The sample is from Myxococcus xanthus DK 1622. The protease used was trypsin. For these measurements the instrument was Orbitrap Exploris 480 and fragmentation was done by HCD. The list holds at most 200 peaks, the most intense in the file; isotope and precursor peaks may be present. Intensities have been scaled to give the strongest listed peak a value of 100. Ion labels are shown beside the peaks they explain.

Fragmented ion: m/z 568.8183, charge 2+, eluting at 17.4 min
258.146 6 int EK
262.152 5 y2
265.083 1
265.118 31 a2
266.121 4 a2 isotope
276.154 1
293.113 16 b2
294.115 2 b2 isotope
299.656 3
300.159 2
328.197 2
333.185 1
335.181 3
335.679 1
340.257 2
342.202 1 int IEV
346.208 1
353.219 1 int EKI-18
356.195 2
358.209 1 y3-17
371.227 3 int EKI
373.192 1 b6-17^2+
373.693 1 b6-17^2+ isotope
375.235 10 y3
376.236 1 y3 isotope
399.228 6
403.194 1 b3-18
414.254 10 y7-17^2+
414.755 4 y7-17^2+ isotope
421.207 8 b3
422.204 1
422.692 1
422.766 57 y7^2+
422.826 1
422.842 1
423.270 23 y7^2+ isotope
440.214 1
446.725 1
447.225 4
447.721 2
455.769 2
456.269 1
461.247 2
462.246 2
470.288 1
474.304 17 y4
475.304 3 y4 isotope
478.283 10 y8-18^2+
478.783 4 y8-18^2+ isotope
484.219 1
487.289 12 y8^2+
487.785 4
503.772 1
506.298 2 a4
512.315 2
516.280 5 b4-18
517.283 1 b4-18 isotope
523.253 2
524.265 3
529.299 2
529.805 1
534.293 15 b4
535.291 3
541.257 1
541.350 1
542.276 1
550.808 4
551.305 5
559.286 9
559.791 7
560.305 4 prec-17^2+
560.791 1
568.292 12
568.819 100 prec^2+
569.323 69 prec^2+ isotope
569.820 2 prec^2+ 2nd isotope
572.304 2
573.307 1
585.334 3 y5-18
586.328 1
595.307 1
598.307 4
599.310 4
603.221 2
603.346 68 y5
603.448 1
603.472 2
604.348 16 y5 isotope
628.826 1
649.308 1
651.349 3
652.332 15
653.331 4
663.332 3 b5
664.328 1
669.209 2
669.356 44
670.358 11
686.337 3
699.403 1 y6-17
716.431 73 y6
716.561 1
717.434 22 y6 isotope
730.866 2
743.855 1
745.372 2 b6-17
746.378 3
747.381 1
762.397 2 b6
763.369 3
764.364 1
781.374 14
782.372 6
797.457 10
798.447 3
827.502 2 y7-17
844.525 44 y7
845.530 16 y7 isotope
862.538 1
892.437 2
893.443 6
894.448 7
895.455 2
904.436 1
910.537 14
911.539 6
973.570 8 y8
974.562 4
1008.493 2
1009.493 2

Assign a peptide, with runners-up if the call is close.
YEKIEVLSR
Chance of being right: 0.99
Probably mixed in: GANLEGATFEK [z=2] - y2 (276.154) | b4 (356.195) | y5 (595.307) | y6 (652.332) | y7 (781.374) | y9 (1008.493)